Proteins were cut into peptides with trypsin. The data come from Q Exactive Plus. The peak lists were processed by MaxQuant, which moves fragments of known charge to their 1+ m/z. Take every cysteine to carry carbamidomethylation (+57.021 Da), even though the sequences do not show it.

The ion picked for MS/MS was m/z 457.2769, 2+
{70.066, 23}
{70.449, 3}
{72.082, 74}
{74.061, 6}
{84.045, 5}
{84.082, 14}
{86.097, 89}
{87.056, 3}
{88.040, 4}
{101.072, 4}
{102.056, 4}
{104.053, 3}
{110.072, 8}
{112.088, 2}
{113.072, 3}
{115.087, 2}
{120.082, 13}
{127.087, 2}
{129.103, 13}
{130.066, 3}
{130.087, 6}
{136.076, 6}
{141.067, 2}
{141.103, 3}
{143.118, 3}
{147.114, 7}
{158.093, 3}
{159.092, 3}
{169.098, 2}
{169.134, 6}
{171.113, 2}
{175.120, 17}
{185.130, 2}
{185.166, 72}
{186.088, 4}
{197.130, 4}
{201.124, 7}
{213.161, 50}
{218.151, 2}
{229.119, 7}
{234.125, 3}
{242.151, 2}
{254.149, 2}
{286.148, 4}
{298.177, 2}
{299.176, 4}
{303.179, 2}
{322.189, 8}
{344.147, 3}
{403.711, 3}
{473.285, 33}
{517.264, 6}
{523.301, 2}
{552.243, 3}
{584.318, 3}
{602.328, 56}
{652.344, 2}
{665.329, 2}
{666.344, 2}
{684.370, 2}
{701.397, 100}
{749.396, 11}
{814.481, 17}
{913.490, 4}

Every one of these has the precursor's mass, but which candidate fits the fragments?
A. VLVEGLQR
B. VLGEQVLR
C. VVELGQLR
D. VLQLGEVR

A, namely VLVEGLQR.

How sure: confident
What each peak is: 175.120 = y1, 303.179 = y2, 473.285 = y4, 602.328 = y5, 701.397 = y6, 814.481 = y7, 213.161 = b2, 158.093 = y1-17, 584.318 = y5-18, 684.370 = y6-17, 185.166 = a2, 143.118 = int(GL-28), 171.113 = int(GL), 201.124 = int(VE-28), 229.119 = int(VE), 242.151 = int(LQ), 72.082 = imm. V, 84.045 = imm. E-18, 86.097 = imm. L/I, 101.072 = imm. Q, 102.056 = imm. E, 112.088 = imm. R-17